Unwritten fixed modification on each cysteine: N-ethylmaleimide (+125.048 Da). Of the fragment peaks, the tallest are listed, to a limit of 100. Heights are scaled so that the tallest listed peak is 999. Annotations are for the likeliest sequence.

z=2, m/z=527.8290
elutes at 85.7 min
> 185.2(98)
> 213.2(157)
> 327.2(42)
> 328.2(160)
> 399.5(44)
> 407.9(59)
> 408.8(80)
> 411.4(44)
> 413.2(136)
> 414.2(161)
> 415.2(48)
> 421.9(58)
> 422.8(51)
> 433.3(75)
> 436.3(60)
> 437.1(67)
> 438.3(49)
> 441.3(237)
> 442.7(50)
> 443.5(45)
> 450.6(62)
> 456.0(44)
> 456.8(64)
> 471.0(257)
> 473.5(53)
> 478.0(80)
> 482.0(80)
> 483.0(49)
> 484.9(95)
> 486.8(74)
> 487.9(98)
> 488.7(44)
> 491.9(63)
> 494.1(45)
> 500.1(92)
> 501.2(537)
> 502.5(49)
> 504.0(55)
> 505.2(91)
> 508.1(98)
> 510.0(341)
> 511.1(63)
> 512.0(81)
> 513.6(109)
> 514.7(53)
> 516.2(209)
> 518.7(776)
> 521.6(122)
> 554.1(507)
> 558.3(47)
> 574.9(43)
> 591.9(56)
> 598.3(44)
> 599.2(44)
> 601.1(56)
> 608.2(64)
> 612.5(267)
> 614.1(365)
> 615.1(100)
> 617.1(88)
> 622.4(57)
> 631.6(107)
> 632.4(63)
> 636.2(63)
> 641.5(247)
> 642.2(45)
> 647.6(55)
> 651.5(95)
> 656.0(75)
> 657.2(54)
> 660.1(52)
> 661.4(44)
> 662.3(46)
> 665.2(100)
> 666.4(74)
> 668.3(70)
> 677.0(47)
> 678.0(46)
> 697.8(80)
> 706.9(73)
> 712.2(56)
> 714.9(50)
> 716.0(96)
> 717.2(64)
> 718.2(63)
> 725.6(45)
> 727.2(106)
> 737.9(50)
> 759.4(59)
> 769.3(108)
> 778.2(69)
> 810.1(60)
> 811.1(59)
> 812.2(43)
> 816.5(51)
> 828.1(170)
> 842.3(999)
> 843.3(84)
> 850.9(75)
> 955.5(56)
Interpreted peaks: 842.3 [y8]; 518.7 [precursor-18^2+]; 501.2 [y5]; 554.1 [b5]; 614.1 [y6]; 441.3 [b4]; 414.2 [y4]; 328.2 [b3]; 213.2 [b2]; 413.2 [a4]; 727.2 [y7]; 615.1 [y6 isotope]; 185.2 [a2]; 843.3 [y8 isotope]; 415.2 [y4 isotope]
Best match: IVDLLSPIGK - 99%
Mods: none | Elemental formula: C49H87N11O14 | Precursor mass error: +0.0 ppm | Cleavages seen: 5 of 9 | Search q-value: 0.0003 | Residues whose order the peaks leave open: I1-V2, P7-K10

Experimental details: The proteins underwent trypsin digestion. Spectra were recorded on Orbitrap Fusion Lumos using CID fragmentation. Expect fragment mass errors of up to 0.5 m/z.